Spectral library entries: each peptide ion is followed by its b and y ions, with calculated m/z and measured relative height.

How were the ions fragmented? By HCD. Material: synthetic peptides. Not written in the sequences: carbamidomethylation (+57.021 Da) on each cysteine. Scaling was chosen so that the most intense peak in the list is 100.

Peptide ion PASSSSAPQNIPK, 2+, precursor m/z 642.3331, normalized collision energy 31
(147.113, 15) y1, (169.097, 89) b2, (244.166, 100) y2, (256.129, 40) b3, (343.161, 10) b4,
(348.706, 4) y6^2+, (357.250, 4) y3, (430.193, 4) b5, (471.256, 2) y9^2+, (471.293, 5) y4,
(588.262, 14) b7, (685.315, 1) b8, (696.404, 47) y6, (767.441, 9) y7, (813.374, 5) b9,
(854.473, 19) y8, (927.417, 8) b10, (941.505, 22) y9, (1028.537, 11) y10, (1040.501, 13) b11,
(1115.569, 34) y11, (1137.553, 1) b12, (1186.606, 19) y12

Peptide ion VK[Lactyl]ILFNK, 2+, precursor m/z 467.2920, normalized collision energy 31
(147.113, 60) y1, (261.156, 51) y2, (261.158, 51) y4^2+, (300.192, 100) b2, (337.218, 1) b5^2+,
(408.224, 63) y3, (413.276, 26) b3, (417.758, 24) y6^2+, (521.308, 49) y4, (526.360, 10) b4,
(634.392, 84) y5, (673.428, 9) b5, (787.471, 1) b6, (834.508, 38) y6

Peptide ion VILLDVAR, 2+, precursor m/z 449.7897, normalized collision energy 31
(175.119, 9) y1, (213.160, 39) b2, (246.156, 3) y2, (287.171, 1) y5^2+, (326.244, 6) b3,
(343.713, 1) y6^2+, (345.224, 13) y3, (400.255, 1) y7^2+, (439.328, 1) b4, (460.251, 24) y4,
(554.355, 1) b5, (573.336, 35) y5, (686.420, 100) y6, (799.504, 6) y7

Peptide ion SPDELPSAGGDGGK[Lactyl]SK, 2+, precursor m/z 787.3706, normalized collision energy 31
(147.113, 14) y1, (185.092, 15) b2, (234.145, 19) y2, (300.119, 21) b3, (429.162, 63) b4,
(434.261, 2) y3, (491.282, 1) y4, (516.751, 19) y11^2+, (542.246, 26) b5, (548.304, 17) y5,
(573.293, 3) y12^2+, (637.815, 1) y13^2+, (639.298, 1) b6, (695.328, 1) y14^2+, (714.318, 4) b15^2+,
(720.352, 6) y7, (743.855, 1) y15^2+, (777.374, 14) y8, (797.368, 1) b8, (848.411, 7) y9,
(935.443, 9) y10, (1026.438, 1) b11, (1032.496, 100) y11, (1145.580, 12) y12, (1274.622, 1) y13,
(1389.649, 2) y14

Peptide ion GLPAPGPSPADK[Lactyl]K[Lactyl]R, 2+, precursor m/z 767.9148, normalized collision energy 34
(171.113, 2) b2, (175.119, 3) y1, (268.166, 18) b3, (339.203, 4) b4, (375.235, 2) y2,
(436.255, 1) b5, (473.254, 3) y7^2+, (493.277, 1) b6, (521.780, 15) y8^2+, (550.291, 8) y9^2+,
(575.351, 14) y3, (598.817, 100) y10^2+, (634.336, 8) y11^2+, (677.362, 1) b8, (682.862, 6) y12^2+,
(690.378, 4) y4, (739.404, 1) y13^2+, (761.415, 2) y5, (858.468, 34) y6, (945.500, 8) y7,
(1042.553, 18) y8, (1099.574, 22) y9, (1196.627, 68) y10, (1267.664, 8) y11, (1364.717, 4) y12

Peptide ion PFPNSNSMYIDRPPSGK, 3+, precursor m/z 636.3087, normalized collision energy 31
(147.113, 43) y1, (204.134, 17) y2, (245.128, 57) b2, (321.190, 1) y6^2+, (388.219, 1) y4,
(485.272, 25) y5, (516.777, 6) y9^2+, (543.256, 1) b5, (582.298, 8) y10^2+, (625.814, 15) y11^2+,
(641.373, 9) y6, (682.835, 3) y12^2+, (726.351, 6) y13^2+, (744.331, 6) b7, (756.400, 23) y7,
(783.372, 5) y14^2+, (831.899, 100) y15^2+, (869.484, 37) y8, (905.433, 5) y16^2+, (1032.547, 18) y9,
(1038.435, 1) b9, (1151.519, 1) b10, (1163.588, 10) y10, (1250.620, 9) y11, (1451.695, 9) y13,
(1565.738, 1) y14

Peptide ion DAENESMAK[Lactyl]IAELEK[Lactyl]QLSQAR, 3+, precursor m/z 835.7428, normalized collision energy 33
(175.119, 41) y1, (187.071, 27) b2, (246.156, 29) y2, (316.114, 10) b3, (374.215, 33) y3,
(451.756, 8) y7^2+, (461.247, 100) y4, (559.199, 17) b5, (574.331, 55) y5, (702.389, 63) y6,
(848.309, 13) b8, (902.505, 64) y7, (1031.548, 63) y8, (1048.425, 19) b9, (1144.632, 37) y9,
(1161.509, 8) b10, (1273.675, 21) y10, (1344.712, 37) y11, (1457.796, 13) y12